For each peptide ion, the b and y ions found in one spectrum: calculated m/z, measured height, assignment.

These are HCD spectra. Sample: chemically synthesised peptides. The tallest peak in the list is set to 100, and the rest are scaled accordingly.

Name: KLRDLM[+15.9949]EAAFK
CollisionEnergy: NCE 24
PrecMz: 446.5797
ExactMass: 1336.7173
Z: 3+
mz_values: [147.113,257.161,294.181,365.218,387.221,413.212,436.255,451.742,487.260,513.314,522.779,548.776,565.298,596.313,605.318,712.333,825.417,1044.551]
intensity_values: [22,8,8,5,5,11,14,8,16,14,38,22,19,24,100,5,5,5]
label: ["y1","b4^2","y2","y3","b6^2","y7^2","y4","b7^2","b8^2","b4","b9^2","y9^2","y5","b10^2","y10^2","y6","y7","b9"]

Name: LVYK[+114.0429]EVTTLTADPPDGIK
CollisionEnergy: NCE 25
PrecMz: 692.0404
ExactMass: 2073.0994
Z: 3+
mz_values: [147.113,213.160,313.679,317.218,376.223,457.235,474.263,513.777,524.787,529.298,564.301,581.329,618.361,626.351,631.853,667.372,741.378,747.404,812.415,846.472,849.949,913.463,931.481,947.520,981.015,1026.547,1048.567,1127.594,1161.651,1228.642,1327.710]
intensity_values: [2,20,7,4,3,6,1,3,2,4,1,2,3,100,5,2,30,4,26,7,4,42,22,7,2,6,10,3,8,2,1]
label: ["y1","b2","y6^2","y3","b3","y9^2","b7^2","y10^2","b8^2","y5","y11^2","b9^2","b4","y6","b10^2","b11^2","y7","b5","y8","b6","y15^2","y9","y16^2","b7","y17^2","y10","b8","y11","b9","y12","y13"]

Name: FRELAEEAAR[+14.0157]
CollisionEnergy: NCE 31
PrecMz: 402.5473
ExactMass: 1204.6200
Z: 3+
mz_values: [166.108,189.135,217.113,260.172,273.655,304.177,309.174,331.209,433.219,460.251,546.303,589.294,617.341,660.331,746.383,875.426]
intensity_values: [5,59,7,54,1,16,1,100,60,83,72,29,78,7,42,7]
label: ["y3^2","y1","b3^2","y2","b4^2","b2","b5^2","y3","b3","y4","b4","y5","b5","y6","b6","b7"]

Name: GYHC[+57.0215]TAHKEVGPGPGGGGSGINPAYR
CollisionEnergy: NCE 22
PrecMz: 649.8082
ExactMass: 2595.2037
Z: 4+
mz_values: [175.119,253.640,310.661,338.182,367.203,395.714,409.219,439.230,467.741,496.251,497.898,506.272,516.905,524.762,535.912,554.920,573.927,592.269,601.799,602.937,620.315,620.780,621.945,659.639,697.654,697.817,733.399,774.854,790.421,803.365,831.876,860.386,877.453,903.902,932.413,934.474,988.955,991.496,1045.977,1105.538]
intensity_values: [2,29,33,5,5,4,5,7,5,4,5,96,4,4,9,13,16,5,9,38,100,2,49,31,60,13,13,7,24,9,11,13,5,13,69,5,27,2,13,2]
label: ["y1","y4^2","y5^2","y2","y6^2","y7^2","y3","y8^2","y9^2","y10^2","b14^3","y4","b15^3","y11^2","b16^3","b17^3","b18^3","b10^2","y13^2","b19^3","y5","b11^2","b20^3","b21^3","b22^3","b13^2","y6","b15^2","y7","b16^2","b17^2","b18^2","y8","b19^2","b20^2","y9","b21^2","y10","b22^2","y12"]

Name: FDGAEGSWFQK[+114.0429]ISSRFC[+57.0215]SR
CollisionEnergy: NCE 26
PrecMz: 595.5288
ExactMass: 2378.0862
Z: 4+
mz_values: [175.119,263.103,320.124,391.161,450.211,506.753,510.593,520.204,572.619,601.630,620.637,627.822,663.651,687.330,691.852,706.338,744.680,765.386,858.425,901.941,930.452,994.973]
intensity_values: [3,44,11,4,16,20,17,3,12,7,34,34,31,13,75,100,50,99,27,16,39,13]
label: ["y1","b2","b3","b4","y7^2","y8^2","y11^3","b5","y12^3","y13^3","y14^3","y9^2","y15^3","y16^3","y10^2","y17^3","y18^3","y11^2","y12^2","y13^2","y14^2","y15^2"]

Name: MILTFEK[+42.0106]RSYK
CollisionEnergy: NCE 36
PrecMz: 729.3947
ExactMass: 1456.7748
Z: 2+
mz_values: [147.113,245.132,310.176,358.216,397.208,459.264,500.267,550.790,553.309,607.332,663.874,723.415,852.457,999.526,1100.573,1148.613,1213.658,1311.677,1326.742]
intensity_values: [13,88,9,11,6,2,19,24,10,24,6,41,41,100,94,2,88,2,8]
label: ["y1","b2","y2","b3","y3","b4","y7^2","y8^2","y4","y9^2","y10^2","y5","y6","y7","y8","b9","y9","b10","y10"]

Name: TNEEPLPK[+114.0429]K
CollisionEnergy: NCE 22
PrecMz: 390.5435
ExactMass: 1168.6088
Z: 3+
mz_values: [147.113,216.098,243.655,300.197,345.140,348.724,389.251,474.183,477.766,486.303,534.788,571.236,599.388,684.320,696.440,825.483,954.525]
intensity_values: [2,44,10,1,13,59,3,27,10,100,4,32,6,4,54,3,2]
label: ["y1","b2","y3^2","y4^2","b3","y5^2","y2","b4","y7^2","y3","y8^2","b5","y4","b6","y5","y6","y7"]

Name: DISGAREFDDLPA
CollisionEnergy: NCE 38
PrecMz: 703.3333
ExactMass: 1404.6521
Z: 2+
mz_values: [187.108,229.118,600.310,876.421,991.448,1106.475,1177.548,1219.559]
intensity_values: [100,2,2,2,18,80,2,6]
label: ["y2","b2","b6","b8","b9","b10","y11","b11"]

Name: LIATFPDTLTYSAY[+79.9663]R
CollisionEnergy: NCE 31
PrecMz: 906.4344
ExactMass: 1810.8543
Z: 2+
mz_values: [175.119,227.175,298.213,399.260,576.218,633.774,707.308,739.281,840.329,953.413,1054.460,1169.487,1266.540,1413.609,1514.656,1585.693]
intensity_values: [4,28,9,4,8,16,4,10,19,4,19,12,100,13,4,8]
label: ["y1","b2","b3","b4","y4","y10^2","y11^2","y5","y6","y7","y8","y9","y10","y11","y12","y13"]

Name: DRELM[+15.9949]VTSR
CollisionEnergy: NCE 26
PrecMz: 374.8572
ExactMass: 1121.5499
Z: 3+
mz_values: [175.119,182.103,231.637,257.635,262.151,272.135,305.155,331.152,363.199,401.178,431.210,462.267,514.262,609.302,661.297,760.366]
intensity_values: [14,2,2,2,24,5,3,11,87,33,3,78,100,5,31,3]
label: ["y1","y3^2","y4^2","b4^2","y2","b2","y5^2","b5^2","y3","b3","b7^2","y4","b4","y5","b5","b6"]

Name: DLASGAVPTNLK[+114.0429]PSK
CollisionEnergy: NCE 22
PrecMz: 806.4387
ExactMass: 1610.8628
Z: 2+
mz_values: [147.113,229.118,300.155,331.198,387.187,515.246,573.336,614.314,656.865,692.383,998.563,1097.631,1168.668,1225.690,1281.680,1312.722]
intensity_values: [1,4,3,18,4,24,4,38,6,7,100,14,4,7,12,5]
label: ["y1","b2","b3","y3","b4","b6","y4","b7","y12^2","y13^2","y8","y9","y10","y11","b12","y12"]

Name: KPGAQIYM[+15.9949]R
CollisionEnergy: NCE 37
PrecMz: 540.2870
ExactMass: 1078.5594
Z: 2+
mz_values: [175.119,226.155,283.176,322.154,476.239,482.272,485.218,595.356,598.302,726.360,758.420,797.397,854.419,951.472]
intensity_values: [38,41,3,3,100,3,24,14,24,21,7,21,69,72]
label: ["y1","b2","b3","y2","y8^2","b5","y3","b6","y4","y5","b7","y6","y7","y8"]

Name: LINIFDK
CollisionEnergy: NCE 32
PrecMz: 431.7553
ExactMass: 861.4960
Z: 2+
mz_values: [147.113,227.175,262.140,341.218,409.208,522.292,636.335,749.419]
intensity_values: [24,17,47,17,100,22,90,35]
label: ["y1","b2","y2","b3","y3","y4","y5","y6"]

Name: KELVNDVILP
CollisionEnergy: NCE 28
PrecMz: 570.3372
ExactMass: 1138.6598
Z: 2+
mz_values: [116.071,229.155,350.187,371.229,399.721,456.263,470.297,584.340,699.367,798.436,911.520,1024.604]
intensity_values: [100,39,4,2,9,4,3,1,12,41,81,50]
label: ["y1","y2","b6^2","b3","b7^2","b8^2","b4","b5","b6","b7","b8","b9"]